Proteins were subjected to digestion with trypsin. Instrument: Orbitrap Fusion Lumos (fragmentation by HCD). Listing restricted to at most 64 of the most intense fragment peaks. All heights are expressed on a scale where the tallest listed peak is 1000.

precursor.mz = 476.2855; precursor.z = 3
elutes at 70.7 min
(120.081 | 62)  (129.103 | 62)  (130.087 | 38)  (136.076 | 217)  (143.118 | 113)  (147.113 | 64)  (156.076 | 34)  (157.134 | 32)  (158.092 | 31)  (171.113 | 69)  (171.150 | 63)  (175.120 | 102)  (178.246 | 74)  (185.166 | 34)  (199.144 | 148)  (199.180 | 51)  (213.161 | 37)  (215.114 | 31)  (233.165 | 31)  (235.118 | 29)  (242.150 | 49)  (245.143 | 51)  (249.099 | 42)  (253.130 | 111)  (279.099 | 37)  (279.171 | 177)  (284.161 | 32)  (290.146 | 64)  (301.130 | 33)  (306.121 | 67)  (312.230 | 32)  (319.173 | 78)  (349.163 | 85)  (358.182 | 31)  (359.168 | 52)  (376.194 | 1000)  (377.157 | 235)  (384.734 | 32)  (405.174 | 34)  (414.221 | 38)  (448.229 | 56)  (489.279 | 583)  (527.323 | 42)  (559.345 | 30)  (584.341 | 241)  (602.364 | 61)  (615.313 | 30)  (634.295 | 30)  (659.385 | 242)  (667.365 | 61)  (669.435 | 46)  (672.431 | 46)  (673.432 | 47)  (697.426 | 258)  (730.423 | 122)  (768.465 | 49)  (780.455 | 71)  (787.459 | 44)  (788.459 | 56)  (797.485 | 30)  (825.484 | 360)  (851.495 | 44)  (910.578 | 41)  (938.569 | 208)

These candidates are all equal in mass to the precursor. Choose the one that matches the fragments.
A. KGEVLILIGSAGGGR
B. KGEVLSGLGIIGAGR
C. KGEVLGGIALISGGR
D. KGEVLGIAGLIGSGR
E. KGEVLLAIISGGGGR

Answer D: KGEVLGIAGLIGSGR.

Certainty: firm, 99%
Fragment ions: {"y_4+": 376.194, "y_5+": 489.279, "b_9+": 825.484, "b_7+": 697.426, "y_7+": 659.385, "b_6+": 584.341, "b_10+": 938.569, "y_8+": 730.423, "internal LG-CO": 143.118, "y_1+": 175.120, "y_3+": 319.173, "internal LG": 171.113, "y_6+": 602.364, "y_4-NH3+": 359.168, "y_5++": 245.143, "internal GIA": 242.150, "b_8+": 768.465, "a_7+": 669.435, "b_5+": 527.323, "a_10+": 910.578, "internal VL": 213.161, "internal VL-CO": 185.166, "b_8++": 384.734, "b_6-NH3++": 284.161, "y_1-NH3+": 158.092, "y_2-NH3+": 215.114, "y_4-H2O+": 358.182, "a_9+": 797.485}